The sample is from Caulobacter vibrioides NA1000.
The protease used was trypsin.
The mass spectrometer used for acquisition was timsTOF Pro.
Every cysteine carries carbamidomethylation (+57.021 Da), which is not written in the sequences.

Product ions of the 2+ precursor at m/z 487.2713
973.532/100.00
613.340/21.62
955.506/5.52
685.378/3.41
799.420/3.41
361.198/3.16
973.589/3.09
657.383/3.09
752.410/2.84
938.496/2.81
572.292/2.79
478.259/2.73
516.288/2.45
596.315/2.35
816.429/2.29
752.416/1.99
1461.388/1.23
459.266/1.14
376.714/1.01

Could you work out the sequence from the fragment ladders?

With a charge of 2+, the precursor at m/z 487.2713 amounts to 972.528 Da as a neutral molecule.

y series read C-terminus first; origin at water plus a proton (19.018):
y(n) 459.266: +440.248 = a gap (residues unknown)
y(n) 516.288: +57.022 = G
y(n) 613.340: +97.052 = P
Delta (MH+ - last y): 360.20 = a gap (residues unknown)

b-ion ladder, read starting at the N-terminus, from a single proton (1.007):
b(n) 361.198: +360.191 = a gap (residues unknown)
b(n) 572.292: +211.094 = possibly N + P
b(n) 685.378: +113.086 = L/I
b(n) 799.420: +114.042 = N
Last b ion to whole peptide (MH+, less water): 156.10 = R

Given the precursor mass, the b ion at 572.292 and the y ion at 459.266 break bonds that are 57.02 apart: G

So far the sequence reads [360.191]PGGLNR, with masses in place of the unread parts. Leu and Ile weigh the same, so both are written L.

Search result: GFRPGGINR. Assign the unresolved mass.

360.191 = GFR (calculated 360.191)
Peptide mass: 972.525 Da (calculated).

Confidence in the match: confident, 99%
What each peak is: 361.198: b3+, 376.714: y7-NH3++, 459.266: y4+, 478.259: prec-H2O++, 516.288: y5+, 572.292: b6+, 596.315: y6-NH3+, 613.340: y6+, 657.383: a7+, 685.378: b7+, 752.416: y7-NH3+, 799.420: b8+, 973.532: prec+